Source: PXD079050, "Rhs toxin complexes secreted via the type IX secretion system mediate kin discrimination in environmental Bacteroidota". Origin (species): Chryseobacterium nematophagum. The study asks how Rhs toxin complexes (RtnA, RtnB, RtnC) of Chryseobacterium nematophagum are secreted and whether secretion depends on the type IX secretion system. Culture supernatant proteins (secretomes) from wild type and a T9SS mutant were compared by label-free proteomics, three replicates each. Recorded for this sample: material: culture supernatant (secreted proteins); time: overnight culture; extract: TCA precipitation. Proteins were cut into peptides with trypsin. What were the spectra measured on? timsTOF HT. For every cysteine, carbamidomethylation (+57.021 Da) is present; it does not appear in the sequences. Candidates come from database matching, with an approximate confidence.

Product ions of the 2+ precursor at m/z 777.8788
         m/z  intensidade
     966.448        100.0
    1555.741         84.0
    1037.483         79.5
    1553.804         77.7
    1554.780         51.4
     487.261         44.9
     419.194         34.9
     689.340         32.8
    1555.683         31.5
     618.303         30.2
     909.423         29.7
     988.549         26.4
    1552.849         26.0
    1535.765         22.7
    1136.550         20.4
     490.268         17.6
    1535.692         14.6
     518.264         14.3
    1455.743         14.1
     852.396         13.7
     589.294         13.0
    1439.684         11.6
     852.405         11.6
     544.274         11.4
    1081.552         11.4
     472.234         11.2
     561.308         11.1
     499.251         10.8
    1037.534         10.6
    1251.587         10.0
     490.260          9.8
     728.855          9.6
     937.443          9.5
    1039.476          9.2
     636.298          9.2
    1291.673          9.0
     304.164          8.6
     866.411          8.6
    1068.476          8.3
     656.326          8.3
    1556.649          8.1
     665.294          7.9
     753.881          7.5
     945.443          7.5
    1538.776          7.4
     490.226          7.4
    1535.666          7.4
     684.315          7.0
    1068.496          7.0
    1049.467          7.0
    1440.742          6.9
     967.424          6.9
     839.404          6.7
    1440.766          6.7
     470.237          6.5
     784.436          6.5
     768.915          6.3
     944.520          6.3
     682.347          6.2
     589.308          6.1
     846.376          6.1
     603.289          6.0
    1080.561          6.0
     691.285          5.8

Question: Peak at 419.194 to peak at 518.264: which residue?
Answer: The difference is 99.070, which corresponds to valine (V), residue mass 99.068.

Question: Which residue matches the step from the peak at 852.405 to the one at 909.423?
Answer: The gap is 57.018, which matches glycine (G), residue mass 57.021.

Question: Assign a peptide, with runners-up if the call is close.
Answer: FGVDVAGGYAMPQSR 99%

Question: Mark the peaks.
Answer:
| m/z | ion |
|---|---|
| 966.45 | y9 |
| 1037.48 | y10 |
| 487.26 | y4 |
| 419.19 | b4 |
| 689.34 | y6 |
| 618.30 | y5 |
| 909.42 | y8 |
| 1136.55 | y11 |
| 490.27 | a5 |
| 518.26 | b5 |
| 589.29 | b6 |
| 852.41 | y7 |
| 561.31 | a6 |
| 1251.59 | y12 |
| 937.44 | b10 |
| 304.16 | b3 |
| 866.41 | b9 |
| 1068.48 | b11 |
| 470.24 | y4-NH3 |

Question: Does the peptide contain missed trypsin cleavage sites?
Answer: There are none.

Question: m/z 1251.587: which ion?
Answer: It is y12 at m/z 1251.587: the last 12 residues (DVAGGYAMPQSR), charge 1+.